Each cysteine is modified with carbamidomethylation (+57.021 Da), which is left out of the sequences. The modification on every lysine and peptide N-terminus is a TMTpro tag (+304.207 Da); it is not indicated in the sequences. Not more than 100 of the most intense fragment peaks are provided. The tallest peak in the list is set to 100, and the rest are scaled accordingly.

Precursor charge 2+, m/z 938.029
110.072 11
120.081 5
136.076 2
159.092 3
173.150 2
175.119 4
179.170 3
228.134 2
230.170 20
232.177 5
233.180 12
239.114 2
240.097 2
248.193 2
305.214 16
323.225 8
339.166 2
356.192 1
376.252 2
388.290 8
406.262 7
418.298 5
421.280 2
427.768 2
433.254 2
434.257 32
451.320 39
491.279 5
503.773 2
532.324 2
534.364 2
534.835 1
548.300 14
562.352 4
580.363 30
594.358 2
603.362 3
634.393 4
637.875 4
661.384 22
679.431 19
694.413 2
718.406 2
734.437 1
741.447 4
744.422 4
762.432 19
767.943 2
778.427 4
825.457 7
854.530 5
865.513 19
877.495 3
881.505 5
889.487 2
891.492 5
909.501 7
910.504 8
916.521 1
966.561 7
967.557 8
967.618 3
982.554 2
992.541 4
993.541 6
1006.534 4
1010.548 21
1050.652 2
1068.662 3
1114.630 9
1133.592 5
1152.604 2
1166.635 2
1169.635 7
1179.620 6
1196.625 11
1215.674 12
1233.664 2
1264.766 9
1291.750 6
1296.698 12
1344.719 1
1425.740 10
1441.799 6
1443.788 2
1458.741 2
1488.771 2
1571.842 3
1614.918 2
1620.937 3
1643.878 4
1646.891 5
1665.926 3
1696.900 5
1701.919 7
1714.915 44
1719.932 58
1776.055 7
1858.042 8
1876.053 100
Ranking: {"EGGITFTWVEK": "near certain"}
PTMs: only the fixed ones; Theoretical neutral mass: 1874.0435 Da; Explained intensity: 37%; Source protein: Signal transducer and activator of transcription (STAT3, A0A9F2QXE1); Position in protein: 616-626; Measured neutral mass: 1874.043 Da; Residues the ladder does not order: none
Fragment matches: 451.320 y1 +K, 580.363 y2 +E, 679.431 y3 +V, 865.513 y4 +W, 966.561 y5 +T, 1441.799 y10, 434.257 b1 +E, 491.279 b2 +G, 548.300 b3 +G, 661.384 b4 +I, 762.432 b5 +T, 909.501 b6 +F, 1010.548 b7 +T, 1196.625 b8 +W, 562.352 y2-H2O, 744.422 b5-H2O, 891.492 b6-H2O, 992.541 b7-H2O, 406.262 a1, 734.437 a5, 881.505 a6, 982.554 a7, 228.134 internal GGI, 120.081 imm F, 159.092 imm W, 305.214 cleaved tag

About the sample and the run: Organism: Python bivittatus. Sample details: material: heart ventricle tissue; mixed: pooled feeding timepoints (TMT multiplex). Enzyme used for proteolysis: trypsin. Instrument for these spectra: Q Exactive HF-X. Note that fragments of known charge are reported as if singly charged.